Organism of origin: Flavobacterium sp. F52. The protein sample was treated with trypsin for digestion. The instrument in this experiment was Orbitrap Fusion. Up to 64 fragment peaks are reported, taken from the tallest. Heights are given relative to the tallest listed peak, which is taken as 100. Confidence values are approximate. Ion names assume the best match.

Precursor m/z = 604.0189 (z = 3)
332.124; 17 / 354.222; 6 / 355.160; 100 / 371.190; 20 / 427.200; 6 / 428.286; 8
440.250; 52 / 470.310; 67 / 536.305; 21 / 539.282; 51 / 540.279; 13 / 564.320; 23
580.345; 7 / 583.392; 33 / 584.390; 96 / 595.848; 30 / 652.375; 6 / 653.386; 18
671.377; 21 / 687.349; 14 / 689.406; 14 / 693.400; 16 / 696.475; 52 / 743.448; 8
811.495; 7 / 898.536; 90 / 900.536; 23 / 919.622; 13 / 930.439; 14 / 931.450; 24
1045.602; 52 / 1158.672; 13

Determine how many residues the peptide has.
17 amino acid residues.

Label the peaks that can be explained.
[(470.310, "y4"), (583.392, "y5 +L"), (696.475, "y6 +I"), (811.495, "y7 +D"), (898.536, "y8 +S"), (1045.602, "y9 +F"), (539.282, "b6"), (355.160, "int. APDA"), (371.190, "int. DAAI")]

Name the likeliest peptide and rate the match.
#1 IAPDAAILFSDILVVPR (0.99)

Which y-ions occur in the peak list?
y4, y5, y6, y7, y8 and y9.

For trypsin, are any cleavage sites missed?
Missed cleavages: none.

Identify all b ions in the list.
b6.